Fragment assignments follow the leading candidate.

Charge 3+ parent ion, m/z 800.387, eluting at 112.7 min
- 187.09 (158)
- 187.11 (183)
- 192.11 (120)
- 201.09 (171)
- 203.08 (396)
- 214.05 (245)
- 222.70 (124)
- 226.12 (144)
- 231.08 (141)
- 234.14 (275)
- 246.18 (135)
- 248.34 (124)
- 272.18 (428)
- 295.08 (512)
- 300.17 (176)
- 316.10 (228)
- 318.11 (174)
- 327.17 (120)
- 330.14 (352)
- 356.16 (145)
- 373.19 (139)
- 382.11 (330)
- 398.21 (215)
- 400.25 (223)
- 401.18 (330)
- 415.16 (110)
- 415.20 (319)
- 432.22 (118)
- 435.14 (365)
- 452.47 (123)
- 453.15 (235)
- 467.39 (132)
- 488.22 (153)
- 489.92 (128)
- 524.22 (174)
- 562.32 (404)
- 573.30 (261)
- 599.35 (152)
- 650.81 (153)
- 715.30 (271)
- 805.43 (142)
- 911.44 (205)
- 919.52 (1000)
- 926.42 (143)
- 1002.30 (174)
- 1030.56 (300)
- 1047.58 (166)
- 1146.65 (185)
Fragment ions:
246.18  y2 +VK
650.81  y11++
300.17  b2 +LW
415.20  b3 +D
272.18  a2
Candidate peptides:
  LWDVETGNAIHTM(ox)SGHTTWVK | toss-up, 60%
Neutral mass: 2398.139 Da
Probable second peptide in the scan: M(ox)M(ox)SAVQPFISGAISK/2 at m/z 799.90, with y2 234.14, b2 295.08, b3 382.11, b4 453.15, y6 562.32, y9 919.52, y10 1047.58, y11 1146.65

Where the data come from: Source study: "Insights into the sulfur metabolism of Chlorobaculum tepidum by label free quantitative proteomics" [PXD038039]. The sample analysed here came from Chlorobaculum tepidum TLS. Conditions of this sample: material: whole cell lysate; time: 20 hours post incubation. Cleavage enzyme: trypsin. Fragmented by HCD.